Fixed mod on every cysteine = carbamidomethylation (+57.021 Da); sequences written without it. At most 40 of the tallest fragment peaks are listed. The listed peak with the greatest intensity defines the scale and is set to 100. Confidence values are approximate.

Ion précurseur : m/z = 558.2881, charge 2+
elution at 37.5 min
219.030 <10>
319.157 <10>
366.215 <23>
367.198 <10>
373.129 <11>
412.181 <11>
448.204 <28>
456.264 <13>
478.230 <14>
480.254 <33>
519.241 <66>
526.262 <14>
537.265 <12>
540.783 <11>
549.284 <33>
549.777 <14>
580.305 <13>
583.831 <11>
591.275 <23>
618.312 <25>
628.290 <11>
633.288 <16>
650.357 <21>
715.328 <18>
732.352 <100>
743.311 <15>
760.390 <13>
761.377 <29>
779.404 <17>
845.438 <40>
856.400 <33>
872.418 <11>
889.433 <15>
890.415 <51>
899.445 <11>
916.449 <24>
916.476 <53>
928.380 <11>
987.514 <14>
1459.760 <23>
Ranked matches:
  QAAINVAEGDK (very high, 99%)
Modified residues: none | Calculated monoisotopic mass: 1114.5619 Da | Precursor error: -0.2 ppm | Matched intensity: 57% | Backbone bonds with an ion: 7 of 10 | From protein: Uncharacterized protein C16G5.07c (SPBC16G5.07c, O60121) | Residues: 227-237 | Protein's organism: Schizosaccharomyces pombe | Residues whose order the peaks leave open: E8-K11
Annotation: b4-H2O (366.22); b4-NH3 (367.20); y4 (448.20); b5-H2O (480.25); y5 (519.24); p-H2O++ (549.28); p-NH3++ (549.78); b6-NH3 (580.31); y6 (618.31); b7-H2O (650.36); y7-NH3 (715.33); y7 (732.35); b8-H2O (779.40); y8 (845.44); y9-NH3 (899.45); y9 (916.48); y10 (987.51)

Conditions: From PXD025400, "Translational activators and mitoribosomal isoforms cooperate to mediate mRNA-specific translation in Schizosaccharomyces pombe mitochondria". Origin (species): Schizosaccharomyces pombe 927. Experimental condition: material: mitochondria; extract: anti-cMyc immunoprecipitate. The digest was prepared with trypsin. The data come from timsTOF Pro.